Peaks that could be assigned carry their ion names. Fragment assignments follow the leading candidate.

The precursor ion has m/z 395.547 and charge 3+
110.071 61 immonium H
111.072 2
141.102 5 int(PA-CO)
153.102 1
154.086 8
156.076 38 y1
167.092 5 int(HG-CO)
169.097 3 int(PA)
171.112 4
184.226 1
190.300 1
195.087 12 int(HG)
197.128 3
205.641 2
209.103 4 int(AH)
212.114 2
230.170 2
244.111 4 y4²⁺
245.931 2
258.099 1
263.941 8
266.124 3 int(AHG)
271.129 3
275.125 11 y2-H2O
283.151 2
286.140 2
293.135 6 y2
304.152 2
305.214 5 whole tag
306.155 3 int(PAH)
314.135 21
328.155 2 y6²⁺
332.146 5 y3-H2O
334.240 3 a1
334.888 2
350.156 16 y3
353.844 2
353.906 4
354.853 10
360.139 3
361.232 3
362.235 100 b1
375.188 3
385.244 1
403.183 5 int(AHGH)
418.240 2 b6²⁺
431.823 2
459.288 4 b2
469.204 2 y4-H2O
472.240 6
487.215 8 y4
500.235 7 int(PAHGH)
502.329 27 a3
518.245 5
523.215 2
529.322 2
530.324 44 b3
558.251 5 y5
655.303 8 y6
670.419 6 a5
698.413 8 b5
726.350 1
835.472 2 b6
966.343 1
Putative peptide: (tmtpro)-GPAPAHGHH (0.99)
Mods: a TMTpro tag on the N-terminus
Molecular formula: C46[13C]7H78N16[15N]2O13
Monoisotopic mass: 1183.6171 Da
Share of listed intensity explained: 78%
Bonds covered: 8 of 8
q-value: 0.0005
From protein: ATP synthase F(0) complex subunit j, mitochondrial (Atp5mj, P56379)
Residues whose order the peaks leave open: none

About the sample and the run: Species: Mus musculus. Sample conditions: strain: C57BL/6J; genotype: wild type; mixed in run: ages 6, 15, 24 and 30 months. Cleaved with trypsin. The instrument in this experiment was Orbitrap Fusion Lumos.